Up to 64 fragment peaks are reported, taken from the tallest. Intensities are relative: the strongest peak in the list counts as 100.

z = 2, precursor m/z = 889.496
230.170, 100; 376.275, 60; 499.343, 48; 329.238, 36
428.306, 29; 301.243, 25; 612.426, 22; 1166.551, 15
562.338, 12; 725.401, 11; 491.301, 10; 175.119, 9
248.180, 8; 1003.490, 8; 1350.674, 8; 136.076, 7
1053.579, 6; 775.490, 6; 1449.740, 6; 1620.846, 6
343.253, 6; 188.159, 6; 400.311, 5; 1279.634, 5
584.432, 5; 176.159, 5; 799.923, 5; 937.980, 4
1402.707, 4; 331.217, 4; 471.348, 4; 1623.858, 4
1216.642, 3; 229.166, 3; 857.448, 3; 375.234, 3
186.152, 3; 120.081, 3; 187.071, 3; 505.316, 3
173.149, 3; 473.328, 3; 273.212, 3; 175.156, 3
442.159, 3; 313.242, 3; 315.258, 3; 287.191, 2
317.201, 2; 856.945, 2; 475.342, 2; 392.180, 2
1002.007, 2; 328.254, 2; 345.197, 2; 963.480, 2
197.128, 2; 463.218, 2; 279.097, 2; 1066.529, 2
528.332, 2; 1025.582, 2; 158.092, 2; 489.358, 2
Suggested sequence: [TMT6plex]-VVAIYDYYADK[TMT6plex]
Reliability: 0.99
PTMs: a TMT 6/10/11-plex tag on the N-terminus and a TMT 6/10/11-plex tag on K11 | Molecular formula: C79[13C]8H130N14[15N]2O23 | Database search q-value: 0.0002 | Stretches of unproven order: D6-Y7
Annotated peaks: 376.28 = y1, 491.30 = y2, 562.34 = y3, 725.40 = y4, 1003.49 = y6, 1166.55 = y7, 1279.63 = y8, 1350.67 = y9, 1449.74 = y10, 329.24 = b1, 428.31 = b2, 499.34 = b3, 612.43 = b4, 775.49 = b5, 1053.58 = b7, 1216.64 = b8, 1402.71 = b10, 301.24 = a1, 400.31 = a2, 471.35 = a3, 584.43 = a4, 1025.58 = a7, 187.07 = int AD, 279.10 = int YD, 392.18 = int IYD, 442.16 = int YDY, 463.22 = int AIYD, 136.08 = Imm-Y, 230.17 = whole tag

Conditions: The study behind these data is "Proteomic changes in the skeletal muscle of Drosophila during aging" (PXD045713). The analysed material came from Drosophila melanogaster. Digestion of the proteins employed trypsin. Recorded with HCD fragmentation (instrument: Orbitrap Fusion).